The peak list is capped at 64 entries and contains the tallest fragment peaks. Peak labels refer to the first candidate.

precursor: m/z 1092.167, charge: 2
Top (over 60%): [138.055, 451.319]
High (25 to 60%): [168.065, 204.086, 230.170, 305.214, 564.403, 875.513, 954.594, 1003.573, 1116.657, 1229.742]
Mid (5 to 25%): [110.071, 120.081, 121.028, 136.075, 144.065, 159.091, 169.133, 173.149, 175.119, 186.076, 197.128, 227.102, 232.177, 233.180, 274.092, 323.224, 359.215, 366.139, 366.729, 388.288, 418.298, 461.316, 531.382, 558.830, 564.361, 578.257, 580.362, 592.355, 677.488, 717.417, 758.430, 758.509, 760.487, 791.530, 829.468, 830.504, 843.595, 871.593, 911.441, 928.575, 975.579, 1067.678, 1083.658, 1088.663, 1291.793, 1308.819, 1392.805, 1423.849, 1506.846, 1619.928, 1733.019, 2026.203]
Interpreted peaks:
imm Y 136.075
cleaved tag 305.214
y1 451.319
b7^2+ 558.830
y2 564.403
y3 677.488
b4 760.487
y4 791.530
b5 875.513
y10^2+ 928.575
y5 954.594
a6 975.579
b6 1003.573
y6 1067.678
parent-NH3^2+ 1083.658
a7 1088.663
b7 1116.657
b8 1229.742
y8-NH3 1291.793
y8 1308.819
b9 1392.805
y9 1423.849
b10 1506.846
b11 1619.928
b12 1733.019
Peptide matches:
  (+42.01)-ATLK(+304.21)DQLIYNLLK(+304.21) [0.99]
Formula: C89[13C]14H173N19[15N]4O27; Calculated mass: 2182.3222 Da; Bonds covered: 10 of 12; Taxon: Homo sapiens; Order taken from the database: A1-L3

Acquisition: The sample is from Homo sapiens. The peptides come from proteins digested with trypsin. Spectra were acquired by HCD fragmentation; the instrument was Orbitrap Exploris 480.